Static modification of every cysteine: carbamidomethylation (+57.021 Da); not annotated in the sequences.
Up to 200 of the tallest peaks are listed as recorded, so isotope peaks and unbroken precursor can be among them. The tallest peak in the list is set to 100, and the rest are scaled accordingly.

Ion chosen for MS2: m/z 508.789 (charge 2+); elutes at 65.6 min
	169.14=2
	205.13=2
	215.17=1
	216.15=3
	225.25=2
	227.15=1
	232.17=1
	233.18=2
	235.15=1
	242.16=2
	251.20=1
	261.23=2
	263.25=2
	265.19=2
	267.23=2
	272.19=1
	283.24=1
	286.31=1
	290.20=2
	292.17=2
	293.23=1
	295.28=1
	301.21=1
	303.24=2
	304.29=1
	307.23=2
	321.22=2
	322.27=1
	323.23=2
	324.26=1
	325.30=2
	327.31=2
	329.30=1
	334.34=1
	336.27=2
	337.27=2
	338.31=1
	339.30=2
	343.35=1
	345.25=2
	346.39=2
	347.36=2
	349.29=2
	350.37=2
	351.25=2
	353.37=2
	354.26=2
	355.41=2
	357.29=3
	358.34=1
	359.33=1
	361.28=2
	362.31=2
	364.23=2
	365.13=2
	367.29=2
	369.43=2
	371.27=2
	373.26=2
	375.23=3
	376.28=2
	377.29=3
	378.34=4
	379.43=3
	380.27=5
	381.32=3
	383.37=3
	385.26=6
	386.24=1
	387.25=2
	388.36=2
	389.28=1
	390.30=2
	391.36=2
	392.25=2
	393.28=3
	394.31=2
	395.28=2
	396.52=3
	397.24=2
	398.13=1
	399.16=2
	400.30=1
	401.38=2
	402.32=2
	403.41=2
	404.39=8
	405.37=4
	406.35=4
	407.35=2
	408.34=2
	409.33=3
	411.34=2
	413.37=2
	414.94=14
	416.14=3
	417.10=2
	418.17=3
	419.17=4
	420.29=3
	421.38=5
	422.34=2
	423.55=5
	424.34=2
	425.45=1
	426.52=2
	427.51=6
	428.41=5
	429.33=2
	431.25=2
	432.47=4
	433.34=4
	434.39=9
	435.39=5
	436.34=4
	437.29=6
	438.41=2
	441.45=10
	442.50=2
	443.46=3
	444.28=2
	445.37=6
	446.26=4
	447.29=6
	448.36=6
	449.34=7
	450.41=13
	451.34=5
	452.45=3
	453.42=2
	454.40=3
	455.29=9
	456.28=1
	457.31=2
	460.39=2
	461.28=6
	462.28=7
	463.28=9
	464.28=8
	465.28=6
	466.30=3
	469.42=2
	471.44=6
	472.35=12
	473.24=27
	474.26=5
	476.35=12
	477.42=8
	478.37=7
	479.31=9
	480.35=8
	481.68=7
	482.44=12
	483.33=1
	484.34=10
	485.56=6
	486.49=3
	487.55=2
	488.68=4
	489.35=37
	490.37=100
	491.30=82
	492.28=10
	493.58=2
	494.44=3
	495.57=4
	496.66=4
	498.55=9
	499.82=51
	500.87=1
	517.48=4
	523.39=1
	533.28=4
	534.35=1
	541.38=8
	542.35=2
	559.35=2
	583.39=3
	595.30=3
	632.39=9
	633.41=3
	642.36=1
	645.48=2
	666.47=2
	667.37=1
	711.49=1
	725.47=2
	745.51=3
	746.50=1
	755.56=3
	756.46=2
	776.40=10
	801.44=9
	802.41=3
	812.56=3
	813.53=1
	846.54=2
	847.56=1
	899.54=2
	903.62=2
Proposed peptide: LGTIRPSSSV [highly likely, 85%]
PTMs: none
Monoisotopic mass: 1015.5662 Da
Intensity explained: 14%
Source protein: Tubulointerstitial nephritis antigen-like (TINAGL1, Q9GZM7)
Position in protein: 178-187
Species: Homo sapiens
Precursor neutral mass: 1015.563 Da
Termini: one end was not made by the enzyme
Stretches of unproven order: L1-G2, P6-S8
Peak identities: 205.13 y2, 367.29 b4-H2O, 385.26 b4, 386.24 b4 isotope, 414.94 y8-H2O 2+, 450.41 b9 2+, 476.35 y5, 499.82 precursor-H2O 2+, 541.38 b5, 542.35 b5 isotope, 632.39 y6, 633.41 y6 isotope, 745.51 y7, 746.50 y7 isotope, 812.56 b8, 813.53 b8 isotope, 846.54 y8, 847.56 y8 isotope

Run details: Sampled organism(s): Homo sapiens. Conditions of this sample: material: carotid atherosclerotic plaque tissue; clinical group: carotid atherosclerosis; method: SDS-PAGE in-gel tryptic digest, label-free LC-MS/MS; fraction: gel band 21. Proteolysis was carried out with trypsin. The fragmentation method was CID. Fragment masses are of low resolution, good to about 0.5 m/z.